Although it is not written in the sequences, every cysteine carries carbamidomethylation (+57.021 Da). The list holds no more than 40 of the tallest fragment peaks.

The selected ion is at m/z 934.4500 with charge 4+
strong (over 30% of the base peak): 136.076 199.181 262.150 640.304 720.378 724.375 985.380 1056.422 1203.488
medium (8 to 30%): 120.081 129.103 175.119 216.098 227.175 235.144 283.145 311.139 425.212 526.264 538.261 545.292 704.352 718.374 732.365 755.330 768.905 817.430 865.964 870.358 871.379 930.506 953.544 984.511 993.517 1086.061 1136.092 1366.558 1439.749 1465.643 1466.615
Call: WLRGRGGAVGGEKDPPPPGTQGVVYFADDDNTYSR (very strong)
Modifications: none
Formula: C164H244N48O53
Theoretical neutral mass: 3733.7873 Da
Precursor error: -4.4 ppm
Bonds covered: 18 of 34
Source protein: Galactosylgalactosylxylosylprotein 3-beta-glucuronosyltransferase 3 (B3GAT3, O94766)
Species: Homo sapiens
Precursor neutral mass: 3733.771 Da
Labelled peaks: 175.119 is y_1+; 262.150 is y_2+; 425.212 is y_3+; 526.264 is y_4+; 640.304 is y_5+; 755.330 is y_6+; 870.358 is y_7+; 985.380 is y_8+; 1056.422 is y_9+; 1203.488 is y_10+; 1366.558 is y_11+; 953.544 is b_9+; 1439.749 is b_14+; 720.378 is b_14++; 768.905 is b_15++; 817.430 is b_16++; 545.292 is b_16+++; 865.964 is b_17++; 993.517 is b_20++; 1086.061 is b_22++; 724.375 is b_22+++; 984.511 is b_20-H2O++; 216.098 is internal NT; 283.145 is internal YF-CO; 311.139 is internal YF; 538.261 is internal PPGTQG; 120.081 is imm F; 136.076 is imm Y

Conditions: The sample analysed here came from Homo sapiens. Fragmentation method: HCD.